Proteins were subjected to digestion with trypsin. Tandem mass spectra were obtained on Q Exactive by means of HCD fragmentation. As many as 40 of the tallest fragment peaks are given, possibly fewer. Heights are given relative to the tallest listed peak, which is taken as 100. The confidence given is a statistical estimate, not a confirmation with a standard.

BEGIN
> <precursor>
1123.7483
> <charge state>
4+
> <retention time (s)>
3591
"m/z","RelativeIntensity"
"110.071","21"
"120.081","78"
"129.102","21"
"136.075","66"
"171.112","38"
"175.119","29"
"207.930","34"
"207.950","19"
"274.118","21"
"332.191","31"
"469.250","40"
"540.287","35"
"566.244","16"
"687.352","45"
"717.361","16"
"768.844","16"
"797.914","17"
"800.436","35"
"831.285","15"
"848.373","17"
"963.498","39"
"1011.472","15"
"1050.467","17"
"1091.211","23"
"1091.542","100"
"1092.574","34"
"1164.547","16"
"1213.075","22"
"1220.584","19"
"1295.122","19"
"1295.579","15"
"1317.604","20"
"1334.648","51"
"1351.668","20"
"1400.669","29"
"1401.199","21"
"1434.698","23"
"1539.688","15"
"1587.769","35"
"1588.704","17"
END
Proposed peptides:
  QFGDNNDGM[+15.9949]SFFPIDDNHGVMAINNEYVNEQYLFAHGGAK	0.65
  QFGDNNDGMSFFPIDDNHGVM[+15.9949]AINNEYVNEQYLFAHGGAK	0.25
Too few site-determining ions to place the modification firmly.
Observed mass: 4490.964 Da
What each peak is for the first candidate: 1091.542 y10 | 120.081 immonium F | 136.075 immonium Y | 1334.648 y12 | 687.352 y7 | 469.250 y5 | 963.498 y9 | 540.287 y6 | 800.436 y8 | 332.191 y4 | 1213.075 y22++ | 110.071 immonium H | 129.102 y1-H2O | 1317.604 y12-NH3 | 1220.584 y11 | 717.361 y13++ | 831.285 b8-NH3